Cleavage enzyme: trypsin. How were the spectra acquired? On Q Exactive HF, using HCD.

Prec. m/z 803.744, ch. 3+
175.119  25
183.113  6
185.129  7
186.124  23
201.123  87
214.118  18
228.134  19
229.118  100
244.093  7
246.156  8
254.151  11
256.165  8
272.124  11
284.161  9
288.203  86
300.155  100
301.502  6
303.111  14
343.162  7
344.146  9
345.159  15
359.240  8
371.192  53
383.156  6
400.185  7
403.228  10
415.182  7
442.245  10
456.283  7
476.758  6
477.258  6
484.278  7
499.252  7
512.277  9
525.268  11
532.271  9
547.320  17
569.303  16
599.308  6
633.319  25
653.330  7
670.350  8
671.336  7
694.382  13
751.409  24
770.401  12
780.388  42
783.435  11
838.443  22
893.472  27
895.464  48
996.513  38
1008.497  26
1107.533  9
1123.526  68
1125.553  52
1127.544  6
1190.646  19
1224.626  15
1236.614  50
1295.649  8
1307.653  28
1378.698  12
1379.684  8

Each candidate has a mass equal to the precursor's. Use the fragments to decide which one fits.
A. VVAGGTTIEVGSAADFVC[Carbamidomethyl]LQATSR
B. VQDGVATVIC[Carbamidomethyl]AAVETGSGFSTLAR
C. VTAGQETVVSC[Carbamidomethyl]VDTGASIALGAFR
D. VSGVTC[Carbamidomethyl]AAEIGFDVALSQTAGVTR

B fits best. Compare the matched b and y ions: 1 for A, 18 for B, 2 for C and 1 for D.

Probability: 0.99
Identified fragments:
m/z 175.119: y1
m/z 246.156: y2
m/z 359.240: y3
m/z 547.320: y5
m/z 694.382: y6
m/z 751.409: y7
m/z 838.443: y8
m/z 895.464: y9
m/z 996.513: y10
m/z 1125.553: y11
m/z 1224.626: y12
m/z 1295.649: y13
m/z 228.134: b2
m/z 343.162: b3
m/z 400.185: b4
m/z 499.252: b5
m/z 671.336: b7
m/z 770.401: b8
m/z 383.156: b4-NH3
m/z 653.330: b7-H2O
m/z 272.124: internal-DGV
m/z 303.111: internal-C[Carbamidomethyl]AA
m/z 345.159: internal-IC[Carbamidomethyl]A
Probable co-eluting peptide: DLAALDDLFTEDIR, charge 2, m/z 803.90; its peaks: b2 229.118, y2 288.203, b3 300.155, b4 371.192, y3 403.228, b5 484.278, y4 532.271, b6 599.308, y5 633.319, y6 780.388, y7 893.472, y8 1008.497, y9 1123.526, y10 1236.614, y11 1307.653